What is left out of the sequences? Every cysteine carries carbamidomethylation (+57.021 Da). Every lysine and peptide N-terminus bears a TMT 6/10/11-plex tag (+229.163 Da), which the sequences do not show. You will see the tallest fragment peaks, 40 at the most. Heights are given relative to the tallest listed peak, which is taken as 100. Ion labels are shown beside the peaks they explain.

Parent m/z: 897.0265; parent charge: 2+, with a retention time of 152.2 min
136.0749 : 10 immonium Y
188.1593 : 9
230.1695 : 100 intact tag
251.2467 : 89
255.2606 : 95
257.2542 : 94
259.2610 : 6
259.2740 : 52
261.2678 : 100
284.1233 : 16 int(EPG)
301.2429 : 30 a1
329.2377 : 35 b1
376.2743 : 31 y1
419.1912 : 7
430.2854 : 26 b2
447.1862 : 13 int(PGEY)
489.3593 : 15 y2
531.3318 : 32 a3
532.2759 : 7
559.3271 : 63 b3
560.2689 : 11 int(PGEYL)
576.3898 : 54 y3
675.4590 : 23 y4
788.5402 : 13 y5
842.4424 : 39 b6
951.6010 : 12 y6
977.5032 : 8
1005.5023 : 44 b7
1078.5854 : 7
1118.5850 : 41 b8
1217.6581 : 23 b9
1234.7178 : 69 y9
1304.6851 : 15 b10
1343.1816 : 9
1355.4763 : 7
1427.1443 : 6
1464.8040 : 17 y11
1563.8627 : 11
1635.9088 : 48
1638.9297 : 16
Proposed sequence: VTEPGEYLVSIK (0.99)
Mods: only the fixed ones; Formula: C77[13C]8H139N15[15N]2O24; Monoisotopic mass: 1792.0388 Da; Mass error: -0.2 ppm; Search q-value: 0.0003; Species: Mytilus galloprovincialis; Order taken from the database: P4-E6

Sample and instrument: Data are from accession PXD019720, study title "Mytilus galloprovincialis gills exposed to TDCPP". Taxonomy: Mytilus galloprovincialis. Conditions of this sample: run type: fraction series; material: gills; mixed conditions: control, solvent control (acetone) and TDCPP 10 µg/L at 7 and 28 days; extract: high pH reversed-phase peptide fraction; fraction: fraction 5. Digestion was done with trypsin. The mass spectrometer used for acquisition was LTQ Orbitrap Elite.